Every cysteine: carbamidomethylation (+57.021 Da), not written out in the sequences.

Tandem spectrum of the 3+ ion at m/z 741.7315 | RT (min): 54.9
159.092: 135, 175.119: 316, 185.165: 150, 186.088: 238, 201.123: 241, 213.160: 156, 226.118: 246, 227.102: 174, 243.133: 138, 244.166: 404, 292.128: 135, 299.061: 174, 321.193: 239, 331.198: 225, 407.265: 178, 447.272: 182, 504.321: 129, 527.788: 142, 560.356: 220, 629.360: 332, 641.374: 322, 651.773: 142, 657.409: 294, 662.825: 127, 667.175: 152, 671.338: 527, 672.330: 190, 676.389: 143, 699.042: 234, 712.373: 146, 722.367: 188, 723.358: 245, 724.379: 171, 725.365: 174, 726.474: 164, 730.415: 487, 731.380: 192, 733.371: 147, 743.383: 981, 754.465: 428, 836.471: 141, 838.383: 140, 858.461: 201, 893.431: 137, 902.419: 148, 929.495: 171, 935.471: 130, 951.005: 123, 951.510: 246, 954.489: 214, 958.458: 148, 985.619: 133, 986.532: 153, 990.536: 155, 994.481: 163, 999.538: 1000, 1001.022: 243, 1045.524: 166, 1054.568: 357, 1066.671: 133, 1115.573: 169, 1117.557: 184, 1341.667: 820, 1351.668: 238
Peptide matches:
1. AGPPPLVHIPEEGAQTGAGLSPK 0.99
Precursor mass error: +1.4 ppm | Explained intensity: 47% | Bonds covered: 12 of 22 | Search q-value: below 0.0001 | Species: Homo sapiens | Observed mass: 2222.173 Da
Annotated peaks: y2 +PK = 244.166; y3 +S = 331.198; y7 = 629.360; y8 +T = 730.415; y9 +Q = 858.461; y10 +A = 929.495; y11 +G = 986.532; y12 +E = 1115.573; y14 +PE = 1341.667; y14²⁺ = 671.338; y19²⁺ = 951.005; y20²⁺ +P = 999.538; y21³⁺ +P = 699.042; b3 +AGP = 226.118; y14-NH3²⁺ = 662.825; y20-H2O²⁺ = 990.536; int GAG = 186.088; int PPLV = 407.265; int PLVH = 447.272; int PPPLV = 504.321; int PLVHI = 560.356; int PPPLVH = 641.374; int PPLVHI = 657.409; y19²⁺ M+1 = 951.510

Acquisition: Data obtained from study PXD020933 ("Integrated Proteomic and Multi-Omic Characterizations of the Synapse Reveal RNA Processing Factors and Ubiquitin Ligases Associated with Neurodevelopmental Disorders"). Species listed for the study: Homo sapiens and Mus musculus. The sample: strain: hiPSC-derived induced neurons; material: induced neurons; time: 3 weeks; extract: postsynaptic density fraction. Proteins were proteolysed with trypsin. Which instrument and fragmentation? Q Exactive and HCD.